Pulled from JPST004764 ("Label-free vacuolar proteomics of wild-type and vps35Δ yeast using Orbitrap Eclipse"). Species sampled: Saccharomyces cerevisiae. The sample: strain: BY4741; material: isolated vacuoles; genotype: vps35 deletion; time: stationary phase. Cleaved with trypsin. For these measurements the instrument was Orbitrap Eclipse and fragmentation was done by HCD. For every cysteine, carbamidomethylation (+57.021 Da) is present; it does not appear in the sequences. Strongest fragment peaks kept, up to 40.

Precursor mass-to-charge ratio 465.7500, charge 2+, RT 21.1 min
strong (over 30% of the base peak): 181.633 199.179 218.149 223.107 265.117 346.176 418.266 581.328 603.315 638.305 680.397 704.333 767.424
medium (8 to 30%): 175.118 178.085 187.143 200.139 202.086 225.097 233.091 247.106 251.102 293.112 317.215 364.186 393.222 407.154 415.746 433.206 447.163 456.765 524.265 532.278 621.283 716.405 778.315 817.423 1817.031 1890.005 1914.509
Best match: YSVYTVAK
How sure: confident, 99%
Elemental formula: C44H67N9O13; Calculated mass: 929.4858 Da; Precursor error: -0.4 ppm; Matched intensity: 40%; Bonds covered: 6 of 7; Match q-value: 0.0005
Ion assignments: 680.397 y6 | 767.424 y7 | 581.328 y5 | 223.107 a2 | 418.266 y4 | 346.176 int. VYT-H2O | 218.149 y2 | 317.215 y3 | 251.102 b2 | 364.186 int. VYT | 233.091 b2-H2O | 200.139 y2-H2O